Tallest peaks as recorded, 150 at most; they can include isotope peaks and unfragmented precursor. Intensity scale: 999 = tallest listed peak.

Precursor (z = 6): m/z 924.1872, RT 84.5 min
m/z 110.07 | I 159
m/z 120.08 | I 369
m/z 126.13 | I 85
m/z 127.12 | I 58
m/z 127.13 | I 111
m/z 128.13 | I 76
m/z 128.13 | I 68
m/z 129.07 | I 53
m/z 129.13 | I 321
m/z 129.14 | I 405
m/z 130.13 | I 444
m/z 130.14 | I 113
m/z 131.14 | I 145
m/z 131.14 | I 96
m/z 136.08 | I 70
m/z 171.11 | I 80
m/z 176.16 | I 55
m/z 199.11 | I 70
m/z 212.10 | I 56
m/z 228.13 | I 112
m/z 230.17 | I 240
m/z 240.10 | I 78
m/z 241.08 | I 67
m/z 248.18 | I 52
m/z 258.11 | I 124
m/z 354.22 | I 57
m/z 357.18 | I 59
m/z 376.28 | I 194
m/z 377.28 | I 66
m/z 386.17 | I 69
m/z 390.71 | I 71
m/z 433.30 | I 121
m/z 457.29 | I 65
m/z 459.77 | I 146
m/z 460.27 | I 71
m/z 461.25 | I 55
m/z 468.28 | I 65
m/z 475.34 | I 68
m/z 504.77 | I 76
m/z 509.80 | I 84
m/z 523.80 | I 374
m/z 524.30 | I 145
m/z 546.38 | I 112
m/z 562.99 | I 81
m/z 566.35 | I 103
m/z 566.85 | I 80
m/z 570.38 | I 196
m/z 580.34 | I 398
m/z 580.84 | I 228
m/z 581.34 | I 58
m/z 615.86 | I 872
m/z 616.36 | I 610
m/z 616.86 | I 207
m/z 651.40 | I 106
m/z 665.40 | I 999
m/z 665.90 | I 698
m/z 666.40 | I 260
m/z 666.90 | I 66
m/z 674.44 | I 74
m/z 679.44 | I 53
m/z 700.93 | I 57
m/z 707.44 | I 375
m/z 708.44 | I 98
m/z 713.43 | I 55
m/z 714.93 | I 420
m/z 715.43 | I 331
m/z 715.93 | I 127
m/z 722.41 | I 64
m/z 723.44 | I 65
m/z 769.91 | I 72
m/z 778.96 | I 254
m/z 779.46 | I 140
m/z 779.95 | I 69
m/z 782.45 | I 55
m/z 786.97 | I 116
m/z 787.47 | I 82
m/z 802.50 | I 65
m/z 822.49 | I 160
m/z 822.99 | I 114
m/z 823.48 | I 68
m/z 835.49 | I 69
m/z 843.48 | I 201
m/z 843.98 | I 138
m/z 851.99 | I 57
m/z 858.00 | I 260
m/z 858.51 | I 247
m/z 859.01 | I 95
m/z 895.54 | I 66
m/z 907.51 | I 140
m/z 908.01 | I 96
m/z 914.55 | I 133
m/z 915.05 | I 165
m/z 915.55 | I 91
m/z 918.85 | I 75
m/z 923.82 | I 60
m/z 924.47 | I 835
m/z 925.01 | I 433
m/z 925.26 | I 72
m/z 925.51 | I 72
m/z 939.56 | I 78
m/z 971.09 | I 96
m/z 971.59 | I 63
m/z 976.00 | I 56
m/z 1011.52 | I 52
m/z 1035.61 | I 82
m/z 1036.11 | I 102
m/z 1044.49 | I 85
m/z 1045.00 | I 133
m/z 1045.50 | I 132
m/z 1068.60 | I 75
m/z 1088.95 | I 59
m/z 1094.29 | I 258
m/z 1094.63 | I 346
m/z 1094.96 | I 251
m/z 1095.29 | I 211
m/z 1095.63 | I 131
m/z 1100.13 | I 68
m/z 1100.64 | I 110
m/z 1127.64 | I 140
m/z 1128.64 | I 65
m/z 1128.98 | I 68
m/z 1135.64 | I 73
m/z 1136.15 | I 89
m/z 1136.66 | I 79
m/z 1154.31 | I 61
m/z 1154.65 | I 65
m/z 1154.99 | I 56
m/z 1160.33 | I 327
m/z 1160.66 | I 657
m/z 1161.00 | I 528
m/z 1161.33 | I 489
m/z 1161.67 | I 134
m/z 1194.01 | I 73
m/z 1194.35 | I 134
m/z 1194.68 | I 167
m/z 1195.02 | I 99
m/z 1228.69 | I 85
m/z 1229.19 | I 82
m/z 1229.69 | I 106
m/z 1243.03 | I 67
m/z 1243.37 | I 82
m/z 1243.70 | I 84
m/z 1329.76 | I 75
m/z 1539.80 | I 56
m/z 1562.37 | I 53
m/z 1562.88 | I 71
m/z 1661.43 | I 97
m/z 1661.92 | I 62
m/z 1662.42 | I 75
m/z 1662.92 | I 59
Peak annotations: 376.28 (y1), 433.30 (y2), 546.38 (y3), 674.44 (y4), 802.50 (y5), 939.56 (y6), 1068.60 (y7), 713.43 (y8 2+), 786.97 (y9 2+), 822.49 (y10 2+), 858.00 (y11 2+), 914.55 (y12 2+), 971.09 (y13 2+), 1035.61 (y14 2+), 1100.13 (y15 2+), 1135.64 (y16 2+), 1228.69 (y17 2+), 1094.29 (y22 3+), 1160.33 (y24 3+), 1194.01 (y25 3+), 1243.03 (y26 3+), 457.29 (b2), 570.38 (b3), 707.44 (b4), 354.22 (b4 2+), 459.77 (b6 2+), 523.80 (b7 2+), 580.34 (b8 2+), 615.86 (b9 2+), 665.40 (b10 2+), 714.93 (b11 2+), 778.96 (b12 2+), 843.48 (b13 2+), 907.51 (b14 2+), 679.44 (a4), 171.11 (internal AV), 199.11 (internal TP), 212.10 (internal PN), 228.13 (internal VQ), 240.10 (internal QE-H2O), 258.11 (internal QE), 357.18 (internal VQE), 386.17 (internal QEQ), 895.54 (internal PTPEK[+229.1629]I), 110.07 (immonium H), 120.08 (immonium F), 230.17 (tag ion), 126.13 (tag reporter), 127.12 (tag reporter), 127.13 (tag reporter), 128.13 (tag reporter), 128.13 (tag reporter), 129.13 (tag reporter), 129.14 (tag reporter), 130.13 (tag reporter), 130.14 (tag reporter), 131.14 (tag reporter), 131.14 (tag reporter), 377.28 (y1 iso1), 460.27 (b6 2+ iso1), 524.30 (b7 2+ iso1), 580.84 (b8 2+ iso1), 581.34 (b8 2+ iso2), 616.36 (b9 2+ iso1), 616.86 (b9 2+ iso2), 665.90 (b10 2+ iso1), 666.40 (b10 2+ iso2), 666.90 (b10 2+ iso3), 708.44 (b4 iso1), 715.43 (b11 2+ iso1), 715.93 (b11 2+ iso2), 779.46 (b12 2+ iso1), 787.47 (y9 2+ iso1), 822.99 (y10 2+ iso1), 823.48 (y10 2+ iso2), 843.98 (b13 2+ iso1), 858.51 (y11 2+ iso1), 859.01 (y11 2+ iso2), 908.01 (b14 2+ iso1), 915.05 (y12 2+ iso1), 915.55 (y12 2+ iso2), 971.59 (y13 2+ iso1), 1036.11 (y14 2+ iso1), 1094.63 (y22 3+ iso1), 1094.96 (y22 3+ iso2), 1095.29 (y22 3+ iso3), 1136.15 (y16 2+ iso1), 1136.66 (y16 2+ iso2), 1160.66 (y24 3+ iso1), 1161.00 (y24 3+ iso2), 1161.33 (y24 3+ iso3), 1194.35 (y25 3+ iso1), 1194.68 (y25 3+ iso2), 1195.02 (y25 3+ iso3), 1229.19 (y17 2+ iso1), 1229.69 (y17 2+ iso2), 1243.37 (y26 3+ iso1), 1243.70 (y26 3+ iso2)
Rank 1: [+229.1629]-QVIHPNQIAVVQEQFTPTPEK[+229.1629]IQWAEELIAAFK[+229.1629]EHQQLGK[+229.1629] (high, 95%)
Elemental formula: C243[13C]16H408N60[15N]4O69; Precursor mass error: -0.1 ppm; Bond coverage: 32 of 39; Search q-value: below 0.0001; Species: Mus musculus; Neutral mass: 5539.080 Da

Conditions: Organism: Mus musculus. Recorded for this sample: strain: C57BL/6N; sex: male and female mixed in TMT set. The digestion used trypsin. Run on Orbitrap Exploris 240, fragmented with HCD.